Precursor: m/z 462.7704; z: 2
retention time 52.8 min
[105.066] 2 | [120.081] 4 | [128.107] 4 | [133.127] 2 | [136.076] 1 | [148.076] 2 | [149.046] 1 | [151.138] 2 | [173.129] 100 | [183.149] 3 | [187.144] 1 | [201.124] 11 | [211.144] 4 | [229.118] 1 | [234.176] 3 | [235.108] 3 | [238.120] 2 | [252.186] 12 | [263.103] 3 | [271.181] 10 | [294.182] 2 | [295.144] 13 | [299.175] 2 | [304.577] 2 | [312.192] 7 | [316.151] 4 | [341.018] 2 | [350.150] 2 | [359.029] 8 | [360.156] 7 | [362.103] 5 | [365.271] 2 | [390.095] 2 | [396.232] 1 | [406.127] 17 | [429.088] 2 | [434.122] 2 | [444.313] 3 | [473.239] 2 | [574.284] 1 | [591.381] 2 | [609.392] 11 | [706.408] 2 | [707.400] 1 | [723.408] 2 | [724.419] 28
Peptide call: SIDFPLTK(+4.03) - 0.99
Mods: a SILAC label on K8; Elemental formula: C43H65[2H]4N9O13; Calculated monoisotopic mass: 923.5266 Da; Precursor mass error: -0.4 ppm; Matched intensity: 72%; Taxon: Homo sapiens; Order not fixed by the main ion series: S1-I2, F4-P5
Assignments:
y1	151.138
y2	252.186
y3	365.271
y5	609.392
y6	724.419
b2	201.124
b3	316.151
y1-18	133.127
y2-18	234.176
y4-18	444.313
y5-18	591.381
y6-18	706.408
a2	173.129
int. PL-28	183.149
int. PL	211.144
int. ID	229.118
int. DF-28	235.108
int. DF	263.103
int. PLT-18	294.182
int. PLT	312.192
int. DFP	360.156
int. IDFP	473.239
Imm-F	120.081

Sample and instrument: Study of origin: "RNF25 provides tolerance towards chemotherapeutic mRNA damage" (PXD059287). The analysed material came from Homo sapiens. Sample details: strain: HAP1; material: cells; dose: 5 µM; time: 4 hours; extract: diGly (ubiquitin remnant) peptide enrichment. Proteolytic enzyme: trypsin. Fragmentation by HCD; spectra measured on Q Exactive Plus.